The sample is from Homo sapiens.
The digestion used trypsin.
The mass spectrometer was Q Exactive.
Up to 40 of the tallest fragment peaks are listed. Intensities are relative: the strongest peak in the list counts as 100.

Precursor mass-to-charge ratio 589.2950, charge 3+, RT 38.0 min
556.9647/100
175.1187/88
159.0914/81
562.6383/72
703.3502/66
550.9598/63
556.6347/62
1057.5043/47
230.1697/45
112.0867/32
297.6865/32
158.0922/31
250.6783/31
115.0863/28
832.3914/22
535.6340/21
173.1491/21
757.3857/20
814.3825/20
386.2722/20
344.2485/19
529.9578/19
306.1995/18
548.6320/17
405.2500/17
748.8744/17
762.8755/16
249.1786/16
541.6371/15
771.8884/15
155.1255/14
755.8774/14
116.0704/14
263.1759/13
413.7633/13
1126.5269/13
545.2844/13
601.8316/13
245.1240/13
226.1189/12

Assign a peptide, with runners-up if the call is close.
(+229.16)-RRS(+79.97)PQEGPTWSR
Estimated confidence: high, 99%

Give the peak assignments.
556.96 prec-H3PO4+++ isotope; 175.12 y1; 159.09 Imm-W; 703.35 y6; 556.63 prec-H3PO4+++; 1057.50 y9; 230.17 intact tag; 112.09 Imm-R-NH3; 158.09 y1-NH3; 832.39 y7; 814.38 y7-H2O; 386.27 b1; 306.20 b3-H3PO4++; 263.18 b2-NH3++; 1126.53 y10-H3PO4; 245.12 y2-NH3; 226.12 internal-PQ